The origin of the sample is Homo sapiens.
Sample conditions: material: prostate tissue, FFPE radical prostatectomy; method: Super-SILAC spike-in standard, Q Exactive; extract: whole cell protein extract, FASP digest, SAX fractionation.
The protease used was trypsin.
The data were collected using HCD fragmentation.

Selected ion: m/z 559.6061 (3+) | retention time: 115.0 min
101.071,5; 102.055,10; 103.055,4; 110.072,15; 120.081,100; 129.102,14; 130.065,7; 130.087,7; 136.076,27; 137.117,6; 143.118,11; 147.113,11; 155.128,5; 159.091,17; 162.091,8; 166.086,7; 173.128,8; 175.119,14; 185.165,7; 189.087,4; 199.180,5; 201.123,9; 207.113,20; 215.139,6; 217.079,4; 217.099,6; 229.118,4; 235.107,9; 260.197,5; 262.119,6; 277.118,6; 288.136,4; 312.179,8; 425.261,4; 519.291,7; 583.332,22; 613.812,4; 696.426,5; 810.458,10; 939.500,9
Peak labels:
y1: 175.119
y2: 312.179
y3: 425.261
y5: 583.332
y7: 810.458
y8: 939.500
y10++: 613.812
b2: 235.107
b2-H2O: 217.099
a2: 207.113
internal TL: 215.139
internal TW: 288.136
imm(E): 102.055
imm(H): 110.072
imm(F): 120.081
imm(W): 159.091
Plausible peptides:
  FSSETWQ(deam)NLGTLHR (fairly confident, 95%)
Modified residues: deamidation on Q7; Calculated mass: 1675.7954 Da; Error: +0.6 ppm; Intensity explained: 59%; Bonds covered: 8 of 13; Protein match: Putative protein-lysine deacylase ABHD14B (ABHD14B, Q96IU4); Organism: Homo sapiens; Residues whose order the peaks leave open: F1-S2, S3-E4, T5-W6, N8-L9, G10-T11